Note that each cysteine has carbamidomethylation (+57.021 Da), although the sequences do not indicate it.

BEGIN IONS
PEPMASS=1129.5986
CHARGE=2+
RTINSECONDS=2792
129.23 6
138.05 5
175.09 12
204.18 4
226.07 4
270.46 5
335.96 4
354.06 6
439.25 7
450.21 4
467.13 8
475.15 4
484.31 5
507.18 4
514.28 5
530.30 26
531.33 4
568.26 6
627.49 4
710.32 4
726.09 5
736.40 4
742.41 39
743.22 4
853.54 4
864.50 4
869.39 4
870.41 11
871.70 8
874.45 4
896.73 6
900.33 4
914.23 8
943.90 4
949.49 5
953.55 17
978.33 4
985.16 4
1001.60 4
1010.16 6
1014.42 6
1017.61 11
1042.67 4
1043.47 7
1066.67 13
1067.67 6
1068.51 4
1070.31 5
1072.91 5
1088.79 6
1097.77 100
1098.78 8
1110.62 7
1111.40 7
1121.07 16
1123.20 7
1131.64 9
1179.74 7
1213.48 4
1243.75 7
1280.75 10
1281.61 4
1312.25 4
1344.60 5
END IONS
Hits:
1. (-17.03)-QKNLCTWTILM(+15.99)KPDQKVR (confidence 99%)
Modified residues: cyclisation to pyroglutamate on the N-terminus and oxidation on M11 | Elemental formula: C99H164N28O28S2 | Theoretical neutral mass: 2257.1711 Da | Order not fixed by the main ion series: Q1-K2, C5-W7, P13-D14, Q15-V17
Interpreted peaks:
y6: 742.41
y4: 530.30
y1: 175.09
y8: 1017.61
y7: 870.41
b4: 467.13
b7: 914.23
b9-NH3: 1111.40
y10: 1243.75
b9-H2O: 1110.62
a4: 439.25
y16++: 1010.16
b3: 354.06
y11: 1344.60
b4-NH3: 450.21
y7-NH3: 853.54
y4 isotope: 531.33
b6-H2O: 710.32
y6 isotope: 743.22

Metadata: Sample origin: Sus scrofa domesticus. The study asks which proteins in seminal plasma extracellular vesicles relate to sperm motility in boars. Eight Duroc boars were split into high and low sperm motility groups (four each), and vesicle proteomes were compared by label-free LC-MS/MS alongside whole-transcriptome sequencing. Sample details: strain: Duroc; material: seminal plasma extracellular vesicles; method: nano-LC C18, Orbitrap Fusion Lumos, positive mode, data-dependent acquisition. Digestion: trypsin. Fragmented by HCD. Fragment masses are of low resolution, good to about 0.5 m/z.